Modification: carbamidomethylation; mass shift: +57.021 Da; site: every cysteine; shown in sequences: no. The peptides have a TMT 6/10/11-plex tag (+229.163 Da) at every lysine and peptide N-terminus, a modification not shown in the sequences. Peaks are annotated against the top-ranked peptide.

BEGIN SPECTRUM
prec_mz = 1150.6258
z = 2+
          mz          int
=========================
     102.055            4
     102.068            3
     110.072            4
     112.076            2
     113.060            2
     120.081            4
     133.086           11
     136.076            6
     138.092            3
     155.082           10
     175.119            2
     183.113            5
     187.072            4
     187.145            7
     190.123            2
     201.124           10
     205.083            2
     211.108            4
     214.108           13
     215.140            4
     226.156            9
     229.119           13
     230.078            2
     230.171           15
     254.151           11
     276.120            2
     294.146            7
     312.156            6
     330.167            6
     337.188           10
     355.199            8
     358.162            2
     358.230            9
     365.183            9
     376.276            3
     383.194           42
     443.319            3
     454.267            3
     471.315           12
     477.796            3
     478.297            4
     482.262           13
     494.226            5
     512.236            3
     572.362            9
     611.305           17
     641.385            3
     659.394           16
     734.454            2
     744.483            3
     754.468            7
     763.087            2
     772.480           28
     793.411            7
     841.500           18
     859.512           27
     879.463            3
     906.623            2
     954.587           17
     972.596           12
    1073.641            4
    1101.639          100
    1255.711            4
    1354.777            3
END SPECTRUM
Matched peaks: 205.083 [y2 +DA], 276.120 [y3 +A], 358.230 [b1 +Q], 471.315 [b2 +I], 572.362 [b3 +T], 659.394 [b4 +S], 772.480 [b5 +I], 859.512 [b6 +S], 972.596 [b7 +I], 1101.639 [b8 +E], 1255.711 [b10 +PG], 1354.777 [b11 +V], 187.072 [y2-H2O], 641.385 [b4-H2O], 754.468 [b5-H2O], 841.500 [b6-H2O], 954.587 [b7-H2O], 443.319 [a2], 744.483 [a5], 1073.641 [a8], 155.082 [int(PG)], 183.113 [int(SI-H2O)], 187.145 [int(IT-CO)], 201.124 [int(SI)], 211.108 [int(VE-H2O)], 215.140 [int(IT)], 229.119 [int(VE)], 254.151 [int(PGV)], 312.156 [int(SIE-H2O)], 330.167 [int(SIE)], 358.162 [int(EVE)], 383.194 [int(EPGV)], 482.262 [int(PGVEV)], 611.305 [int(PGVEVE)], 102.055 [E immonium], 230.171 [intact tag]
Best candidate: QITSISIEPGVEVEVTIADA
Estimated confidence: near certain
Modified residues: only the fixed ones | Molecular formula: C98[13C]4H171N22[15N]O36 | Error: +0.4 ppm | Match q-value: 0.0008 | Protein match: Small ribosomal subunit protein uS10 (RPS20, P60866) | Residues: 100-119 | Taxon: Homo sapiens | Neutral mass: 2299.237 Da | Order taken from the database: P9-G10, E12-I17, D19-A20

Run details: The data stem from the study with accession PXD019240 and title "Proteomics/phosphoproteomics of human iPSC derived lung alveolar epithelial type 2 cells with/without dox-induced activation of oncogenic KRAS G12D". The origin of the sample is Homo sapiens. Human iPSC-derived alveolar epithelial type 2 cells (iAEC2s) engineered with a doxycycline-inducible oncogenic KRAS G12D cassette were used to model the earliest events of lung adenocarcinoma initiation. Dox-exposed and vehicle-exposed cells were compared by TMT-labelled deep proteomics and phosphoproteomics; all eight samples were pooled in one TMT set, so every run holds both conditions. Sample conditions: strain: iPSC line with NKX2-1 GFP and SFTPC tdTomato reporters; material: iPSC-derived alveolar epithelial type 2 cells; genotype: doxycycline-inducible KRAS G12D in AAVS1; extract: whole proteome; tmt mix: doxycycline vs vehicle. The proteins were cleaved with trypsin. Spectrometer: Q Exactive HF-X. Note that fragments of known charge are reported as if singly charged.